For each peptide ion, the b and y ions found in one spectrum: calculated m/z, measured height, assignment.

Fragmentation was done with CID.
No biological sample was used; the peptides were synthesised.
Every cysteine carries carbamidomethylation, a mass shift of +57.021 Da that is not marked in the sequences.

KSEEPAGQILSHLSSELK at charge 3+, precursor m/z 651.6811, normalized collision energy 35
1311.727 [1] <y12>
1140.589 [3] <b11>
1126.647 [4] <y10>
1053.557 [5] <b10>
1013.563 [15] <y9>
940.473 [12] <b9>
912.971 [100] <y17 2+>
903.965 [29] <b17 2+>
900.479 [29] <y8>
869.455 [15] <y16 2+>
847.423 [67] <b16 2+>
827.389 [15] <b8>
813.446 [13] <y7>
804.933 [9] <y15 2+>
782.902 [3] <b15 2+>
740.412 [34] <y14 2+>
739.386 [3] <b14 2+>
699.331 [3] <b7>
695.870 [12] <b13 2+>
691.886 [2] <y13 2+>
676.388 [12] <y6>
656.367 [1] <y12 2+>
642.309 [5] <b6>
639.328 [11] <b12 2+>
627.856 [2] <y11 2+>
571.272 [3] <b5>
563.304 [18] <y5>
527.282 [2] <b10 2+>
507.285 [6] <y9 2+>
476.271 [3] <y4>
474.219 [5] <b4>
470.740 [3] <b9 2+>
450.743 [6] <y8 2+>
414.198 [2] <b8 2+>
407.227 [6] <y7 2+>
260.197 [13] <y2>

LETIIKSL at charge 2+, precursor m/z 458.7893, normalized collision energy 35
803.487 [4] <y7>
785.477 [12] <b7>
698.445 [21] <b6>
674.445 [100] <y6>
573.397 [14] <y5>
570.350 [14] <b5>
402.247 [4] <y7 2+>
393.242 [6] <b7 2+>
349.726 [1] <b6 2+>
347.229 [13] <y3>
344.182 [11] <b3>
337.726 [2] <y6 2+>
243.134 [52] <b2>
219.134 [24] <y2>
132.102 [1] <y1>

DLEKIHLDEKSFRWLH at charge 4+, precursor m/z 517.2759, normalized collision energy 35
964.510 [2] <b8>
845.442 [4] <y6>
790.920 [10] <y12 2+>
758.410 [1] <y5>
736.399 [11] <b6>
734.378 [12] <y11 2+>
665.849 [12] <y10 2+>
654.843 [6] <b11 2+>
651.023 [6] <y15 3+>
637.676 [39] <b15 3+>
613.328 [100] <y14 3+>
611.341 [3] <y4>
609.307 [13] <y9 2+>
599.340 [4] <b5>
570.314 [29] <y13 3+>
551.793 [23] <y8 2+>
547.280 [2] <b9 2+>
537.954 [2] <b13 3+>
489.921 [11] <y11 3+>
487.272 [10] <y7 2+>
486.256 [1] <b4>
482.759 [4] <b8 2+>
444.235 [15] <y10 3+>
425.245 [2] <b7 2+>
423.224 [4] <y6 2+>
368.703 [6] <b6 2+>
368.198 [2] <y8 3+>
358.161 [1] <b3>
229.118 [6] <b2>
156.077 [5] <y1>

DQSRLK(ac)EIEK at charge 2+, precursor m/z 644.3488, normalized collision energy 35
1141.585 [31] <b9>
1044.605 [2] <y8>
1012.542 [30] <b8>
899.458 [31] <b7>
801.472 [3] <y6>
770.416 [10] <b6>
688.388 [3] <y5>
600.310 [2] <b5>
586.835 [100] <y9 2+>
571.296 [2] <b9 2+>
522.806 [4] <y8 2+>
518.282 [5] <y4>
506.775 [3] <b8 2+>
487.226 [2] <b4>
450.233 [3] <b7 2+>
389.239 [10] <y3>
385.711 [2] <b6 2+>
276.155 [7] <y2>
244.093 [1] <b2>

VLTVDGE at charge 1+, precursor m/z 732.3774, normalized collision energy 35
633.309 [9] <y6>
585.324 [24] <b6>
528.303 [100] <b5>
520.225 [91] <y5>
419.177 [27] <y4>
413.276 [23] <b4>
320.109 [18] <y3>
314.207 [20] <b3>
213.160 [3] <b2>

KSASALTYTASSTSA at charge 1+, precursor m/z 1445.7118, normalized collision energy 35
1356.664 [93] <b14>
1317.617 [4] <y14>
1269.632 [100] <b13>
1230.585 [2] <y13>
1168.584 [60] <b12>
1159.548 [2] <y12>
1081.552 [70] <b11>
1072.516 [1] <y11>
1001.479 [4] <y10>
994.520 [78] <b10>
923.483 [45] <b9>
888.395 [7] <y9>
822.436 [65] <b8>
787.347 [6] <y8>
659.372 [28] <b7>
624.284 [3] <y7>
558.325 [20] <b6>
523.236 [1] <y6>
445.241 [1] <b5>

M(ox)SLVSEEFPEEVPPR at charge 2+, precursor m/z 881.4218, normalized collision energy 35
1527.769 [1] <y13>
1490.672 [1] <b13>
1414.685 [16] <y12>
1393.619 [94] <b12>
1315.616 [45] <y11>
1294.551 [9] <b11>
1228.584 [10] <y10>
1165.508 [3] <b10>
1099.542 [16] <y9>
1036.466 [2] <b9>
970.499 [33] <y8>
939.413 [25] <b8>
823.431 [87] <y7>
792.344 [18] <b7>
764.388 [3] <y13 2+>
726.378 [3] <y6>
707.846 [1] <y12 2+>
663.302 [4] <b6>
658.312 [1] <y11 2+>
597.336 [3] <y5>
534.259 [2] <b5>
468.293 [12] <y4>
447.227 [14] <b4>
369.224 [100] <y3>
348.159 [13] <b3>

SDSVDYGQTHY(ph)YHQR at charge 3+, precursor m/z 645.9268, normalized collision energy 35
924.870 [2] <y14 2+>
867.357 [23] <y13 2+>
823.841 [27] <y12 2+>
774.307 [100] <y11 2+>
716.793 [26] <y10 2+>
667.257 [1] <b6>
635.262 [21] <y9 2+>
542.722 [2] <y7 2+>
504.194 [2] <b5>
389.167 [1] <b4>
290.098 [2] <b3>
203.066 [3] <b2>

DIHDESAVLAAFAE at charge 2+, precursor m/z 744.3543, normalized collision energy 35
1340.648 [1] <b13>
1269.611 [26] <b12>
1259.590 [1] <y12>
1122.531 [69] <y11>
1051.505 [52] <b10>
1007.504 [2] <y10>
980.468 [39] <b9>
878.462 [2] <y9>
867.384 [40] <b8>
791.430 [2] <y8>
768.316 [7] <b7>
720.393 [12] <y7>
697.279 [6] <b6>
686.841 [4] <y13 2+>
670.828 [93] <b13 2+>
635.309 [100] <b12 2+>
630.299 [5] <y12 2+>
621.324 [64] <y6>
610.247 [6] <b5>
526.256 [27] <b10 2+>
508.240 [17] <y5>
490.738 [4] <b9 2+>
481.204 [2] <b4>
437.203 [17] <y4>
384.662 [1] <b7 2+>
366.166 [24] <y3>
219.098 [8] <y2>

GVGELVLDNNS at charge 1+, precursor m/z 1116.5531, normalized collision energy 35
1059.532 [29] <y10>
1011.511 [94] <b10>
960.463 [55] <y9>
897.468 [41] <b9>
783.425 [100] <b8>
774.399 [23] <y7>
668.398 [73] <b7>
661.315 [35] <y6>
562.247 [51] <y5>
555.314 [41] <b6>
456.245 [4] <b5>
343.161 [1] <b4>

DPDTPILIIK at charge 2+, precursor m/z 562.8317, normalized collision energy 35
978.551 [8] <b9>
912.576 [20] <y8>
865.467 [18] <b8>
797.549 [23] <y7>
752.383 [5] <b7>
696.502 [100] <y6>
639.298 [2] <b6>
599.449 [2] <y5>
526.214 [1] <b5>
505.318 [17] <y9 2+>
486.365 [5] <y4>
456.792 [3] <y8 2+>
429.162 [41] <b4>
373.281 [6] <y3>
348.755 [6] <y6 2+>
328.114 [13] <b3>
260.197 [11] <y2>
213.087 [8] <b2>

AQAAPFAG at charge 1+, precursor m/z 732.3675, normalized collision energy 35
657.336 [61] <b7>
586.298 [15] <b6>
533.272 [13] <y6>
462.235 [12] <y5>
439.230 [1] <b5>
391.198 [100] <y4>
342.177 [4] <b4>
294.145 [2] <y3>
271.140 [2] <b3>